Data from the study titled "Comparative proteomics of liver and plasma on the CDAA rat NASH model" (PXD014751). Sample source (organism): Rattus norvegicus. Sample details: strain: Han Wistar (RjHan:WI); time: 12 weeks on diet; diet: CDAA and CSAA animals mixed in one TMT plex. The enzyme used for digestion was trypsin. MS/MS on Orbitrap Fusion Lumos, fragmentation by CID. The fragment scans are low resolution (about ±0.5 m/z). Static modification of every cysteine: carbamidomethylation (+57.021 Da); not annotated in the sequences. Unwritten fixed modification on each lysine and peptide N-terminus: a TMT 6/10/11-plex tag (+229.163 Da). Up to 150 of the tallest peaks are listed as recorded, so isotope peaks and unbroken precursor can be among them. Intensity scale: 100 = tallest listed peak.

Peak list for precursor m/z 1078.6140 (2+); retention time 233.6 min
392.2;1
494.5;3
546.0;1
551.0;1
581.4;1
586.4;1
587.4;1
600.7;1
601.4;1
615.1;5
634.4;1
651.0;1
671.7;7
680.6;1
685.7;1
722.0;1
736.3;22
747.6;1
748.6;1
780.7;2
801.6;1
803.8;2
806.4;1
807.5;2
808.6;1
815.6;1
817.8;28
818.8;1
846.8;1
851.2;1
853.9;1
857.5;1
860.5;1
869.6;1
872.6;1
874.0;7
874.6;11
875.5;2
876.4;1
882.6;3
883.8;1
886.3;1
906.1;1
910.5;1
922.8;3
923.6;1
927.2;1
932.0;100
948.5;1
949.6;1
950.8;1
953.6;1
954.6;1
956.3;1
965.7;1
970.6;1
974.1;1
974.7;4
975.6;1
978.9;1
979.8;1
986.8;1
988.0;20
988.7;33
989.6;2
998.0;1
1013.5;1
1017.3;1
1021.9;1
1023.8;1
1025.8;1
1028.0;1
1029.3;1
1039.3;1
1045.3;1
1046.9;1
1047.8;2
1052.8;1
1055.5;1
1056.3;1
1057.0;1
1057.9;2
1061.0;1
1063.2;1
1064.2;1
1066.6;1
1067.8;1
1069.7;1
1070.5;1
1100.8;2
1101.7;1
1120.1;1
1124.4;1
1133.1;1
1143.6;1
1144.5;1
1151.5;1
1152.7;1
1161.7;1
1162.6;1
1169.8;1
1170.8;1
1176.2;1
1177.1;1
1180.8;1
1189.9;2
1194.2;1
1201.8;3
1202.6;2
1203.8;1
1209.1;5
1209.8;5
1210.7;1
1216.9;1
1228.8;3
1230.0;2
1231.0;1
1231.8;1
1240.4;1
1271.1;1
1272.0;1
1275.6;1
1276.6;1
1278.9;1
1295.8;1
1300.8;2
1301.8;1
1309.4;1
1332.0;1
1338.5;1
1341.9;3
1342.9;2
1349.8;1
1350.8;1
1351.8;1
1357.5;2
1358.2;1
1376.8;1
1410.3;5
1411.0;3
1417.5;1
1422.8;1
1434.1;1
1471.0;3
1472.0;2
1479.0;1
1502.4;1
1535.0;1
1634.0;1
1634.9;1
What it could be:
1. KTLADLQLEYLDLY	99%
Mods: only the fixed ones; Matched intensity: 47%; Backbone bonds with an ion: 5 of 13; Taxon: Rattus norvegicus; Measured neutral mass: 2155.213 Da; Order not fixed by the main ion series: K1-Q7, L11-D12, L13-Y14
Annotation: 615.1 b7++, 736.3 b9++, 817.8 b10++, 932.0 b12++, 988.0 b5+ or b13++, 1228.8 b7+, 1230.0 b7+ M+1, 1341.9 b8+, 1342.9 b8+ M+1, 1471.0 b9+, 1472.0 b9+ M+1